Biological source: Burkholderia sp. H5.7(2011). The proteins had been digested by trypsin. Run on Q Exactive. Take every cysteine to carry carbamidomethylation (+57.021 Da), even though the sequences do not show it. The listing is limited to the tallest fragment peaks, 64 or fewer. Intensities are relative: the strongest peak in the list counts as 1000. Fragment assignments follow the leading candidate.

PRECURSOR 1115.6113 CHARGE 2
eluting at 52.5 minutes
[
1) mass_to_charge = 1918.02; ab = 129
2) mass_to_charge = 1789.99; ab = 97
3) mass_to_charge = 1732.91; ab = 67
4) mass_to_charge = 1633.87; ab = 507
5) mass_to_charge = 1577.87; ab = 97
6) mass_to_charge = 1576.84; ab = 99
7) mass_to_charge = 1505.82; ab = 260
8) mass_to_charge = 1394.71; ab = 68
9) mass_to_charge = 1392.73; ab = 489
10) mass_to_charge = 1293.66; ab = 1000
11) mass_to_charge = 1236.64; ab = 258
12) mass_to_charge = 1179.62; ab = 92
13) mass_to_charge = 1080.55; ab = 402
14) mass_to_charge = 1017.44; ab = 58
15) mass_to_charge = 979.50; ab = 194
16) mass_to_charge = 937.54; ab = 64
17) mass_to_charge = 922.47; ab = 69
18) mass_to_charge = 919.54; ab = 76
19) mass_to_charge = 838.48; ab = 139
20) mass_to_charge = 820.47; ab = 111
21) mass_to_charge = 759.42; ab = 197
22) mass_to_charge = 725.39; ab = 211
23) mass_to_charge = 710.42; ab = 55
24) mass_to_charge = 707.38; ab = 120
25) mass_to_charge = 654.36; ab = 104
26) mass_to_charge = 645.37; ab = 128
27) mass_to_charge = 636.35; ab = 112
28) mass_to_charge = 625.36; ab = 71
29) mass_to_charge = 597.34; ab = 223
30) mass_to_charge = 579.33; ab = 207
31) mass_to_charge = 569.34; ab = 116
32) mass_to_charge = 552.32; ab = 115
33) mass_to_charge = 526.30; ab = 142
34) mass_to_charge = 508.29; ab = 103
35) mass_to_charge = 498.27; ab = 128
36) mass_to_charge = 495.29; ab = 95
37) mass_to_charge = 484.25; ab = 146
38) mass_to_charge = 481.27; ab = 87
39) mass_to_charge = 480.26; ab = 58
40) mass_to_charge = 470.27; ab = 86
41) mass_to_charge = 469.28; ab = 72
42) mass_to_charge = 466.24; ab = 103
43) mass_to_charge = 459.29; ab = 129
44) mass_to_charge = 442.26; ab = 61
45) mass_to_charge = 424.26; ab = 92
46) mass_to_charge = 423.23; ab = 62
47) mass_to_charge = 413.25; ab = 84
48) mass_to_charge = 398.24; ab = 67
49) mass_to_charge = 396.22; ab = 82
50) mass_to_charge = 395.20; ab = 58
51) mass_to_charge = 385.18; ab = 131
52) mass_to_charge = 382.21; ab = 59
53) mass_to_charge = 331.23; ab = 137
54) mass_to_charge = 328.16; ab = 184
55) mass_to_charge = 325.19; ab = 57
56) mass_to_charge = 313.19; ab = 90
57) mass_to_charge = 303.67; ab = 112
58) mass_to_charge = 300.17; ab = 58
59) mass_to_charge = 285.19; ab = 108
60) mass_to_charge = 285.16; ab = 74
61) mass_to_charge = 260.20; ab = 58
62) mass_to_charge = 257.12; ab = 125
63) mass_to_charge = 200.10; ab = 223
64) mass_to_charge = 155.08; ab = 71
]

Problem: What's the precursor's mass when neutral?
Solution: 2229.208 Da [(m/z − 1.00728) × 2].

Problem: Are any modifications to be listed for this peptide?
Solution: No modifications to list.

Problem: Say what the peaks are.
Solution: 260.20 [y2], 331.23 [y3], 459.29 [y4], 645.37 [y5], 759.42 [y6], 922.47 [y7], 979.50 [y8], 1080.55 [y9], 1179.62 [y10], 1236.64 [y11], 1293.66 [y12], 1392.73 [y13], 1505.82 [y14], 1576.84 [y15], 1633.87 [y16], 1789.99 [y18], 1918.02 [y20], 200.10 [b3], 313.19 [b4], 498.27 [b7], 597.34 [b8], 654.36 [b9], 725.39 [b10], 838.48 [b11], 937.54 [b12], 442.26 [y4-NH3], 423.23 [b6-H2O], 480.26 [b7-H2O], 579.33 [b8-H2O], 636.35 [b9-H2O], 707.38 [b10-H2O], 820.47 [b11-H2O], 919.54 [b12-H2O], 285.19 [a4], 470.27 [a7], 569.34 [a8], 285.16 [GAGV internal]

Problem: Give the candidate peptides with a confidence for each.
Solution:
#1 GAAIGAGVGALVGGVTGYNWQAIK [0.99]